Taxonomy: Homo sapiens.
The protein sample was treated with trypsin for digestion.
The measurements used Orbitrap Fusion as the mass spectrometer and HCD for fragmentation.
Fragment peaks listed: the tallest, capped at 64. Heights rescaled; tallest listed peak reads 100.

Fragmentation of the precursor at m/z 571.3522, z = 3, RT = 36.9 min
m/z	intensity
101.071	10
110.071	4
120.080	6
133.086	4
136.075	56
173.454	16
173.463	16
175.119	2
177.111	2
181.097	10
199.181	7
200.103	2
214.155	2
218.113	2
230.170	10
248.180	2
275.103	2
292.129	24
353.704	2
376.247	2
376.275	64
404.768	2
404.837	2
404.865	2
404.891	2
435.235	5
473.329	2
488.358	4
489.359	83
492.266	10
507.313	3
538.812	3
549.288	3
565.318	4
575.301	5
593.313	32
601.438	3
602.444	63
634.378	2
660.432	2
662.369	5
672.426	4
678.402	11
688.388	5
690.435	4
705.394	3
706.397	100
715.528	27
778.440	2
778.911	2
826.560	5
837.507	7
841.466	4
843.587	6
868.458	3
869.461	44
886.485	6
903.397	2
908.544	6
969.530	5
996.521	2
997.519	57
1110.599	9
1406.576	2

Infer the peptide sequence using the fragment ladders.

In neutral form, the 3+ precursor at m/z 571.3522 has a mass of 1711.035 Da.

For the y series, read from the C-terminus and start from water plus a proton (19.018):
y1 376.275: +357.257 = K(+229.16)
y2 489.359: +113.084 = L/I
y3 602.444: +113.085 = L/I
y4 715.528: +113.084 = L/I
y5 843.587: +128.059 = Q
Subtracting the last y ion from MH+: 868.46 = an unresolved gap

b series read N-terminus first; origin at a proton (1.007):
b2 492.266: +491.259 = a mass that would fit D + F, or M + M, after taking off the terminal +229.16
b3 593.313: +101.047 = T
b4 706.397: +113.084 = L/I
b5 869.461: +163.064 = Y
b6 997.519: +128.058 = Q
b7 1110.599: +113.080 = L/I
Going from the last b ion to the whole peptide (MH+ minus water): 583.43 = an unresolved gap

Result: <gap 491.259>TLYQLLLK(+229.16), incomplete where a mass is shown. L is written for L/I.

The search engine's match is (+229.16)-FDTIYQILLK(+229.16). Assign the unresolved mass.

Gap 491.259 -> (+229.16)-FD (491.258)
Peptide mass: 1711.033 Da (calculated).

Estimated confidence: high
Peak annotations: 101.071 [Imm-Q]; 120.080 [Imm-F]; 136.075 [Imm-Y]; 230.170 [cleaved tag]; 292.129 [internal YQ]; 376.275 [y1]; 489.359 [y2]; 492.266 [b2]; 565.318 [a3]; 575.301 [b3-H2O]; 593.313 [b3]; 602.444 [y3]; 678.402 [a4]; 688.388 [b4-H2O]; 706.397 [b4]; 715.528 [y4]; 826.560 [y5-NH3]; 841.466 [a5]; 843.587 [y5]; 869.461 [b5]; 969.530 [a6]; 997.519 [b6]; 1110.599 [b7]